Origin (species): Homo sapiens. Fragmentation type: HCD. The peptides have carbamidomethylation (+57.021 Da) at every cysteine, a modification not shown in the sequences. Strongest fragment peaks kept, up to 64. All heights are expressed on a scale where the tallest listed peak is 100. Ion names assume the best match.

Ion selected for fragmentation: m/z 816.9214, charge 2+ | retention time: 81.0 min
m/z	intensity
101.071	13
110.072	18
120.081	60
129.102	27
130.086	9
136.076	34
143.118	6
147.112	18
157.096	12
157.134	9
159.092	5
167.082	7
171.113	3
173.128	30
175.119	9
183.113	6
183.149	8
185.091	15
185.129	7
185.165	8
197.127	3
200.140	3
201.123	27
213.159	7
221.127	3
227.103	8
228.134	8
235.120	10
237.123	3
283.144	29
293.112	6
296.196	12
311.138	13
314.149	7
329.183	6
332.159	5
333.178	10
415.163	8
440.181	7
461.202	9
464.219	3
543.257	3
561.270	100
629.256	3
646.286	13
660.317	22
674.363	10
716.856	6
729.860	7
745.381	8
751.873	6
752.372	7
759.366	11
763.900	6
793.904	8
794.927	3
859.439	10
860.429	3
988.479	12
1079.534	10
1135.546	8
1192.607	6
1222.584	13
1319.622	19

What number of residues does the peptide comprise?
15 residues long.

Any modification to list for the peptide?
Modifications to report: none.

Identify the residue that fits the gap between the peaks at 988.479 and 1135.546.
Gap: 147.067 | Match: phenylalanine (F) | Residue mass: 147.068

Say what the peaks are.
120.081 immonium F, 129.102 y1-H2O, 130.086 y1-NH3, 147.112 y1, 157.096 internal PS-CO, 157.134 internal AI-CO, 167.082 internal PS-H2O, 173.128 a2, 183.113 b2-H2O, 185.091 internal PS, 185.129 internal AI, 201.123 b2, 296.196 b3-H2O, 314.149 internal PSF-H2O, 332.159 internal PSF, 333.178 y3, 415.163 internal PMGE, 461.202 internal PSFE, 464.219 y4, 543.257 y5-H2O, 561.270 y5, 646.286 internal PSFENA, 660.317 y12²⁺, 674.363 y6, 716.856 y13²⁺, 745.381 y7, 751.873 y14-NH3²⁺, 752.372 y14-NH3²⁺ M+1, 859.439 y8, 988.479 y9, 1135.546 y10, 1222.584 y11, 1319.622 y12

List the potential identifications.
LSLPSFENAIPMGEK 99%

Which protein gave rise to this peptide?
Complement factor H (CFH, P08603), residues 990 to 1004.

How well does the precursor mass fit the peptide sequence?
Theoretical m/z = 816.9187, thus error = +3.3 ppm.

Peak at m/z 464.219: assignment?
m/z 464.219: y4, the last 4 residues (MGEK), charge 1+.

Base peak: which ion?
Peak at m/z 561.270, assigned y5: the last 5 residues (PMGEK), charge 1+.